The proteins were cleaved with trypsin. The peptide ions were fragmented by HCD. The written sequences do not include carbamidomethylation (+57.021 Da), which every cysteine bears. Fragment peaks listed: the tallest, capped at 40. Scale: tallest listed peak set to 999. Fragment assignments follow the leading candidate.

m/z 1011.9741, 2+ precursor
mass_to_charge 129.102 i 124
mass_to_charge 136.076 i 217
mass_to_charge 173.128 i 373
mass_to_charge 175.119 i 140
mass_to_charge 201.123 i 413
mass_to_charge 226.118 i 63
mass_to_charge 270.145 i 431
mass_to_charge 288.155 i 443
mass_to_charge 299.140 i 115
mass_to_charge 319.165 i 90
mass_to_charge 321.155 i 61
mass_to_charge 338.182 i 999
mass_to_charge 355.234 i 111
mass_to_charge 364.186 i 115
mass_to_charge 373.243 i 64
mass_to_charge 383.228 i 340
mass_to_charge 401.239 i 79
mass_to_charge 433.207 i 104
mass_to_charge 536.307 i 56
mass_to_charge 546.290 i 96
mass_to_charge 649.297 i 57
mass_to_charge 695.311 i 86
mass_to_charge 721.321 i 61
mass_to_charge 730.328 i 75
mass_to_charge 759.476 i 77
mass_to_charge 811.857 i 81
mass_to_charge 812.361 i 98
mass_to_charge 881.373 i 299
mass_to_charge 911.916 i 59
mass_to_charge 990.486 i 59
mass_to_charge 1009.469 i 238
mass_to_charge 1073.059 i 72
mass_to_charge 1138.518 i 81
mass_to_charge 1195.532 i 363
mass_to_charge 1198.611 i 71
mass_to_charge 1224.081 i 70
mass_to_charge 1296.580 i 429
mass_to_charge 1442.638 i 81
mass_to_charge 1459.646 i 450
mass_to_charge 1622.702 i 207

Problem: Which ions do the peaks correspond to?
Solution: 175.119 y1 +R; 338.182 y2 +Y; 695.311 y5 +NQD; 881.373 y7 +GQ[Deamidated]; 1009.469 y8 +K; 1138.518 y9 +E; 1195.532 y10 +G; 1296.580 y11 +T; 1459.646 y12 +Y; 730.328 y12^2; 1622.702 y13 +Y; 811.857 y13^2; 911.916 y15^2 +SL; 201.123 b2 +SI; 288.155 b3 +S; 401.239 b4 +L; 321.155 y2-NH3; 721.321 y12-H2O^2; 270.145 b3-H2O; 383.228 b4-H2O; 546.290 b5-H2O; 173.128 a2; 373.243 a4; 364.186 internal-SLY; 136.076 Y immonium; 812.361 y13^2 M+1

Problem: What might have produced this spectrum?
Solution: SISLYYTGEKGQ[Deamidated]NQDYR (strong); else SISLYYTGEKGQN[Deamidated]QDYR (very weak); else SISLYYTGEKGQNQ[Deamidated]DYR (very weak)
These differ only in where the modification sits.

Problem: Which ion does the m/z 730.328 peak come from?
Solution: Ion: y12^2. m/z: 730.328. Corresponds to the last 12 residues (YTGEKGQNQDYR), charge 2+.